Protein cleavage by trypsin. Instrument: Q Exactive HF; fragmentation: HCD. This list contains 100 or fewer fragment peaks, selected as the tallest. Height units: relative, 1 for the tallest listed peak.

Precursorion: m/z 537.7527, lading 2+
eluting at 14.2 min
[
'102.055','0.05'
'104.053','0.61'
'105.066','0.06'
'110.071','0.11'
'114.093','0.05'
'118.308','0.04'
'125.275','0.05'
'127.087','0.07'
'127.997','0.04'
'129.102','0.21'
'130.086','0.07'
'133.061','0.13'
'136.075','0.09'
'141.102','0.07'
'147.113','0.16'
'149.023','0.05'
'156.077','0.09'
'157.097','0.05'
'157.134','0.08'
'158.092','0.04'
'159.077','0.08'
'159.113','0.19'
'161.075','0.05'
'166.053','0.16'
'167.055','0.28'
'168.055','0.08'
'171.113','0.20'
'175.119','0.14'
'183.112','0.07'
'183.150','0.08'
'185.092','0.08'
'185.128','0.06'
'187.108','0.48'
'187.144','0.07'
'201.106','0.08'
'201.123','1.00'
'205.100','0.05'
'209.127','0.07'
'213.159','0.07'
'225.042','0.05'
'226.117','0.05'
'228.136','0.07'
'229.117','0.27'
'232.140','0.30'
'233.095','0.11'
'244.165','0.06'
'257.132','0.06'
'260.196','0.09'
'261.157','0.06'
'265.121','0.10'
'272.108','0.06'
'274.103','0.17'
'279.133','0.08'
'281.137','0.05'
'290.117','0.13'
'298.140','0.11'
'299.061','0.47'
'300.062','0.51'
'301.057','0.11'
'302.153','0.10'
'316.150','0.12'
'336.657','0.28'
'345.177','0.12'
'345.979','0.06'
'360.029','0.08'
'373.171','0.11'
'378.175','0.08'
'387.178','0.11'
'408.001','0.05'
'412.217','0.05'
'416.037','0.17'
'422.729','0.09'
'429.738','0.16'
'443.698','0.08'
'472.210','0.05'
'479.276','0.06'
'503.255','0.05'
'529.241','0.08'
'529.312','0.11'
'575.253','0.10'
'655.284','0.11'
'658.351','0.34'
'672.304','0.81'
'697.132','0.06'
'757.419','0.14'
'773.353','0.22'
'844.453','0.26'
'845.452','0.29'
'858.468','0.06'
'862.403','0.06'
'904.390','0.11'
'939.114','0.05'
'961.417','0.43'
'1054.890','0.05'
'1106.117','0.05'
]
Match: IGMTPNNDGR
How sure: near certain, 99%
PTMs: none
Monoisotopic mass: 1073.4924 Da
Error: -1.4 ppm
Backbone bonds with an ion: 7 of 9
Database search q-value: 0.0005
Measured neutral mass: 1073.491 Da
Specificity: one end was not made by the enzyme
Peak labels: [(104.053, "imm M"), (158.092, "y1-NH3"), (171.113, "b2"), (175.119, "y1"), (232.140, "y2"), (272.108, "int. GMT-H2O"), (290.117, "int. GMT"), (302.153, "b3"), (336.657, "y6++"), (378.175, "y7-H2O++"), (387.178, "y7++"), (443.698, "y8-H2O++"), (472.210, "y9-H2O++"), (529.241, "prec-NH3++"), (575.253, "y5"), (655.284, "y6-NH3"), (672.304, "y6"), (773.353, "y7"), (904.390, "y8"), (961.417, "y9")]